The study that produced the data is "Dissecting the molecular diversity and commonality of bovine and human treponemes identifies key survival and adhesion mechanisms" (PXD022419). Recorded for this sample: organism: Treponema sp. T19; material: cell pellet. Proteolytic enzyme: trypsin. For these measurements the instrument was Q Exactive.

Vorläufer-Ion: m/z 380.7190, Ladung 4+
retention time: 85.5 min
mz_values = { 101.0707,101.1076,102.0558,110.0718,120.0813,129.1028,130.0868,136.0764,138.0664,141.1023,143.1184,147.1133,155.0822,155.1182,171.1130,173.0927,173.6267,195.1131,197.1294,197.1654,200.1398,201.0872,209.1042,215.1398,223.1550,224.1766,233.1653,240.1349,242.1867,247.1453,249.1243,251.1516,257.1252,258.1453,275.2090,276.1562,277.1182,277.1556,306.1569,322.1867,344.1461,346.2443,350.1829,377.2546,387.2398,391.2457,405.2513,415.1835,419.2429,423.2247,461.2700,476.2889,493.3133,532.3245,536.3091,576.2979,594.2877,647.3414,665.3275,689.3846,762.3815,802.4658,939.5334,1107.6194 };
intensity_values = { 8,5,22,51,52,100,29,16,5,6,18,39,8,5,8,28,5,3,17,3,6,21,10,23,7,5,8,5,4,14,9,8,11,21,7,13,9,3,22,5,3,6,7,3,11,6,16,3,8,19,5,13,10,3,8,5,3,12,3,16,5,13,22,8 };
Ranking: {"VAEIPAHLLDDAKK": "99%"}
Mods: none
Precursor mass error: +4.1 ppm
Intensity explained: 48%
Matched peaks:
- imm(K), 101.1076
- imm(E), 102.0558
- imm(H), 110.0718
- y1-H2O, 129.1028
- y1-NH3, 130.0868
- a2, 143.1184
- y1, 147.1133
- b2, 171.1130
- y3 2+, 173.6267
- y2, 275.2090
- PAH internal, 306.1569
- AHL internal, 322.1867
- LDD internal, 344.1461
- y3, 346.2443
- LDDA internal, 415.1835
- IPAH internal, 419.2429
- y4, 461.2700
- PAHLL internal, 532.3245
- y5, 576.2979
- y6, 689.3846
- y7, 802.4658
- y8, 939.5334
- y10, 1107.6194